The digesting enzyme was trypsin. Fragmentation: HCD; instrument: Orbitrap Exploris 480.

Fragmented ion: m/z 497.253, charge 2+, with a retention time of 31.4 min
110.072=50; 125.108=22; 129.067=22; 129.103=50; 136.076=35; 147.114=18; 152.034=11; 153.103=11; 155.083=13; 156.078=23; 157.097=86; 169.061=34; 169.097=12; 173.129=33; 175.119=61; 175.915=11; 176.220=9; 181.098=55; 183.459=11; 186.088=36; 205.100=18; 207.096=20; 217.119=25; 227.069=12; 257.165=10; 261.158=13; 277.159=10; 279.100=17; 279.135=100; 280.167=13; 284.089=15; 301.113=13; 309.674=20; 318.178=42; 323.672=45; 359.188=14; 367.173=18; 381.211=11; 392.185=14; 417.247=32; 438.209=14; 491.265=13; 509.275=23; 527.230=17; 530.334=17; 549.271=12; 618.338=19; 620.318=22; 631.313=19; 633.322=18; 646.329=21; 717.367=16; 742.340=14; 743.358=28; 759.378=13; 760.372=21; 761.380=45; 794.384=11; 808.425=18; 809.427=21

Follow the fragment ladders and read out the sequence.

Taking the precursor at m/z 497.253 with its charge of 2+, we get a neutral mass of 992.491 Da.

The y series goes from the C-terminus, and its starting value is water plus a proton (19.018):
y1 147.114: +128.096 = K
y2 261.158: +114.044 = N
y3 318.178: +57.020 = G
y4 417.247: +99.069 = V
y5 530.334: +113.087 = L/I
y7 808.425: +278.091 = a mass that would fit D + Y, or F + M, or M + M(+15.99)
MH+ - last y ion: 185.07 = a mass that would fit A + N, or G + Q

Starting from a proton (1.007), the b series reads from the N-terminus:
b2 186.088: +185.081 = a mass that would fit A + N, or G + Q
b3 301.113: +115.025 = D

b 301.113 plus y 530.334 differs from the neutral mass plus two protons by 163.06 = Y

Combined: (185.081 Da)DYLVGNK. These steps give only the mass of each gap. Leu and Ile weigh the same, so both are written L.

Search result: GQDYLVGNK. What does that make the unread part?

GQ accounts for the 185.081 gap (calc. 185.080).
The whole peptide comes to 992.493 Da, against 992.491 measured.

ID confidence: 99%
Explained peaks: 147.11 = y1 | 261.16 = y2 | 318.18 = y3 | 417.25 = y4 | 530.33 = y5 | 808.43 = y7 | 186.09 = b2 | 301.11 = b3 | 129.10 = y1-H2O | 169.06 = b2-NH3 | 284.09 = b3-NH3 | 136.08 = imm(Y)